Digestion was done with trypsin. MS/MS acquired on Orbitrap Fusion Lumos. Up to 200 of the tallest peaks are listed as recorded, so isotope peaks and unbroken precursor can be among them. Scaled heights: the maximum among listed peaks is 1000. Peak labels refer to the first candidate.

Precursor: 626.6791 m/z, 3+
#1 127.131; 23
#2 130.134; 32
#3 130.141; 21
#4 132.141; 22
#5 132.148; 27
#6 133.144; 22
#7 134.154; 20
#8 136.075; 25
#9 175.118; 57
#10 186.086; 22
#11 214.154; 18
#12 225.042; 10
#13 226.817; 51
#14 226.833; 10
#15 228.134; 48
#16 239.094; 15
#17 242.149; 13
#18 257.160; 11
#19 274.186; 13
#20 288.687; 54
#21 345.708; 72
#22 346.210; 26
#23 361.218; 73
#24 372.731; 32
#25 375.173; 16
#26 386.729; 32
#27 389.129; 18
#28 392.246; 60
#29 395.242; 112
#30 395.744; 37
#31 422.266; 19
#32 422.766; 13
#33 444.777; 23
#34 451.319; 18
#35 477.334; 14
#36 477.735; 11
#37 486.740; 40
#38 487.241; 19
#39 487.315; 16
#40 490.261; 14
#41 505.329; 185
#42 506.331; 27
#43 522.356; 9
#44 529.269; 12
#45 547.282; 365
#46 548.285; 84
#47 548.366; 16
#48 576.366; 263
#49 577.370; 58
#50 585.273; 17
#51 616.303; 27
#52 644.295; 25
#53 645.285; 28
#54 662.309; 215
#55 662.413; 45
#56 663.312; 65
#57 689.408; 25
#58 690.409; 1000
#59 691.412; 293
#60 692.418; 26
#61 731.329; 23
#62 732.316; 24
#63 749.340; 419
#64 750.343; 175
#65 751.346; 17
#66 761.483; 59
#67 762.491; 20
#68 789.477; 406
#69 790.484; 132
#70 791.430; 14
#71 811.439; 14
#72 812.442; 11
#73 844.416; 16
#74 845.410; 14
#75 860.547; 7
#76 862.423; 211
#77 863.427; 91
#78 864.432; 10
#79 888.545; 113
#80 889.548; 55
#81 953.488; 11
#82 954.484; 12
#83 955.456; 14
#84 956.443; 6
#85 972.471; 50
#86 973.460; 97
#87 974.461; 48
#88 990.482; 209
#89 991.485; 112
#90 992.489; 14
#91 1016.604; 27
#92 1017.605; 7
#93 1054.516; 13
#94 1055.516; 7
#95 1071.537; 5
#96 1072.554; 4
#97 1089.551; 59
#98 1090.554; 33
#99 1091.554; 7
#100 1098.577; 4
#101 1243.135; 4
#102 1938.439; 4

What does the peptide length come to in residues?
15 residues.

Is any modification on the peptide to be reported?
Yes, as follows: a TMTpro tag on the N-terminus and deamidation on N10.

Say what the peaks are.
690.409 b_4
749.340 y_7
789.477 b_5
547.282 y_5
691.412 b_4 iso1
576.366 b_3
662.309 y_6
862.423 y_8
990.482 y_9
505.329 b_2
750.343 y_7 iso1
790.484 b_5 iso1
888.545 b_6
991.485 y_9 iso1
973.460 y_9-NH3
863.427 y_8 iso1
548.285 y_5 iso1
361.218 y_3
663.312 y_6 iso1
392.246 b_1
1089.551 y_10
761.483 a_5
577.370 b_3 iso1
175.118 y_1
889.548 b_6 iso1
972.471 y_9-H2O
228.134 VQ internal
974.461 y_9-NH3 iso1
662.413 a_4
486.740 y_9-H2O^2
1090.554 y_10 iso1
130.134 tag reporter
645.285 y_6-NH3
132.148 tag reporter
506.331 b_2 iso1
1016.604 b_7
692.418 b_4 iso2
644.295 y_6-H2O
732.316 y_7-NH3
127.131 tag reporter
731.329 y_7-H2O
186.086 AN internal
133.144 tag reporter
132.141 tag reporter
130.141 tag reporter
762.491 a_5 iso1
134.154 tag reporter
487.241 y_9-H2O^2 iso1
389.129 SN(+0.98)GE internal
214.154 QL-CO internal
751.346 y_7 iso2
844.416 y_8-H2O
487.315 b_2-H2O
375.173 y_7^2
548.366 a_3
477.334 a_2
490.261 y_4
992.489 y_9 iso2
242.149 QL internal
274.186 y_2
529.269 y_5-H2O
257.160 y_2-NH3
864.432 y_8 iso2
1017.605 b_7 iso1
1091.554 y_10 iso2
860.547 a_6
1071.537 y_10-H2O

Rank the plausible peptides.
{"(+304.21)-SLANVVQLSN(+0.98)GESVR": "99%"}

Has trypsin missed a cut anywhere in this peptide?
It has none.

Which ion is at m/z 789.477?
The identity of the m/z 789.477 peak is b_5: the first 5 residues (SLANV), charge 1+.